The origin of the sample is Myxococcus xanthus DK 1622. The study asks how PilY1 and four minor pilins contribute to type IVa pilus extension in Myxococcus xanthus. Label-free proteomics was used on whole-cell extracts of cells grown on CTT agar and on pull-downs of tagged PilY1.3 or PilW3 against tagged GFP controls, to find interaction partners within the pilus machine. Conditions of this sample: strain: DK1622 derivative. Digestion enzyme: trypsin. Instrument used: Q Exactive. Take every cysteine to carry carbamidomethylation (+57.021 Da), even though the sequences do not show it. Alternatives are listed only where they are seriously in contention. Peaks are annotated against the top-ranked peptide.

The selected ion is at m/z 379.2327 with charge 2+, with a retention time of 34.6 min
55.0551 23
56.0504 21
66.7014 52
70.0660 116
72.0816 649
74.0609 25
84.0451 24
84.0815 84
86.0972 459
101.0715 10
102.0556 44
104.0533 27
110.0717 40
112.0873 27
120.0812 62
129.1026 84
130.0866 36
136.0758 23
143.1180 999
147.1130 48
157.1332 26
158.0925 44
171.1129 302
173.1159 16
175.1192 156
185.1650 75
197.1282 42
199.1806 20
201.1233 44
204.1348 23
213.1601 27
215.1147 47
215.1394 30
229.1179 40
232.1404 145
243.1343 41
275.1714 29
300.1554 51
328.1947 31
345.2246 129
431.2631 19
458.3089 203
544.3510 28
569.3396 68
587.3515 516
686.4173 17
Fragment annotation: 175.1192 (y1 +R), 232.1404 (y2 +G), 345.2246 (y3 +L), 458.3089 (y4 +L), 587.3515 (y5 +E), 686.4173 (y6 +V), 171.1129 (b2 +AV), 300.1554 (b3 +E), 158.0925 (y1-NH3), 215.1147 (y2-NH3), 328.1947 (y3-NH3), 569.3396 (y5-H2O), 143.1180 (a2), 201.1233 (VE-CO internal), 215.1394 (EL-CO internal), 229.1179 (VE internal), 243.1343 (EL internal), 72.0816 (imm(V)), 84.0451 (imm(E-H2O)), 86.0972 (imm(L/I)), 102.0556 (imm(E)), 112.0873 (imm(R-NH3))
Proposed sequence: AVELLGR (firm, 99%)
Modified residues: none | Molecular formula: C33H60N10O10 | Calculated mass: 756.4494 Da | Explained intensity: 81% | Backbone bonds with an ion: 6 of 6 | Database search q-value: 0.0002 | From protein: Acyl-CoA dehydrogenase (MXAN_3978, Q1D5B5) | Location: 351-357 | Species: Myxococcus xanthus | Residues whose order the peaks leave open: none